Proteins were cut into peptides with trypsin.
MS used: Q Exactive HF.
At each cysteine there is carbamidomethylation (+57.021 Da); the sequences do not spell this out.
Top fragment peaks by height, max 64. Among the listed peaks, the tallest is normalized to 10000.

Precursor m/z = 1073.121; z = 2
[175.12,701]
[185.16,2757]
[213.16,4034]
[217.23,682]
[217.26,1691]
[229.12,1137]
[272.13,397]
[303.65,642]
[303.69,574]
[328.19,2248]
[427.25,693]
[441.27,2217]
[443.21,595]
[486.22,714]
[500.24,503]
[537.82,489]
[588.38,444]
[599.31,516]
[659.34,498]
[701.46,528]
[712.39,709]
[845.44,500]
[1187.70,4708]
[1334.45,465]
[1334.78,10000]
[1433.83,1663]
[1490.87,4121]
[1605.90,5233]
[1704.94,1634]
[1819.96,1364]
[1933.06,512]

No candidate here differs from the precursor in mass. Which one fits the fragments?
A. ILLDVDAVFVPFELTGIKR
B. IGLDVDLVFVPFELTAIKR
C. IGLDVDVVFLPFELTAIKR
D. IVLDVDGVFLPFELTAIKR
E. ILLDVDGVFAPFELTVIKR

IVLDVDGVFLPFELTAIKR, option D.

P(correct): 99%
Fragment ions: 175.12 [y1], 185.16 [a2], 213.16 [b2], 229.12 [internal LD], 328.19 [internal VLD], 427.25 [internal VLDV], 441.27 [b4], 443.21 [internal LDVD], 537.82 [y9²⁺], 588.38 [y5], 659.34 [internal PFELTA], 701.46 [y6], 712.39 [b7], 1187.70 [y10], 1334.78 [y11], 1433.83 [y12], 1490.87 [y13], 1605.90 [y14], 1704.94 [y15], 1819.96 [y16], 1933.06 [y17]